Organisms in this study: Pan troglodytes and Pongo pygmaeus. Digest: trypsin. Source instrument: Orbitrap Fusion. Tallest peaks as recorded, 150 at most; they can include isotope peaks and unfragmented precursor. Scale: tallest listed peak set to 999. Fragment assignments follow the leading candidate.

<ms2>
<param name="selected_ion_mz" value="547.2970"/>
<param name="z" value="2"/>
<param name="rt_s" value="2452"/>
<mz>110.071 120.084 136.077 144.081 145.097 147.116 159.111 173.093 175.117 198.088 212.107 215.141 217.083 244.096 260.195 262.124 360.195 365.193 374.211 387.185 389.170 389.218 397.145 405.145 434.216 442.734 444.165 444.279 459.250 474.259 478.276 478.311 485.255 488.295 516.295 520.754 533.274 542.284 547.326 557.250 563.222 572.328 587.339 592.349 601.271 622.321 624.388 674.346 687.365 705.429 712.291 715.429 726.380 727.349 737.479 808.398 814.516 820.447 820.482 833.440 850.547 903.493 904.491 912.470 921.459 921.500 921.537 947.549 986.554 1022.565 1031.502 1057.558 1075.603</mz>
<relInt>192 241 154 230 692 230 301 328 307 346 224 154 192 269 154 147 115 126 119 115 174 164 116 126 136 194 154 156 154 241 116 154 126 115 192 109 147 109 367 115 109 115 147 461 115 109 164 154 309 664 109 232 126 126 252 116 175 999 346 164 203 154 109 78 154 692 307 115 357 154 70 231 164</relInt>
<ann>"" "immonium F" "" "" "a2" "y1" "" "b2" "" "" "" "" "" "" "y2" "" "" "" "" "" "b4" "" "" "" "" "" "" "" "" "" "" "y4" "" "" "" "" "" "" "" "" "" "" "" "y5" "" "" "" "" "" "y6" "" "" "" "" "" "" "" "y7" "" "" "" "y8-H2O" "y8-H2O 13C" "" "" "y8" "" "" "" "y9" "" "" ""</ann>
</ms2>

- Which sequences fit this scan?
  ATTDLNFALK
ID confidence: 99%

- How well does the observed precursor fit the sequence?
  Expected m/z 547.2980; deviation -1.9 ppm.

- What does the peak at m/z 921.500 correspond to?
  m/z 921.500 = y8; the last 8 residues (TDLNFALK), charge 1+.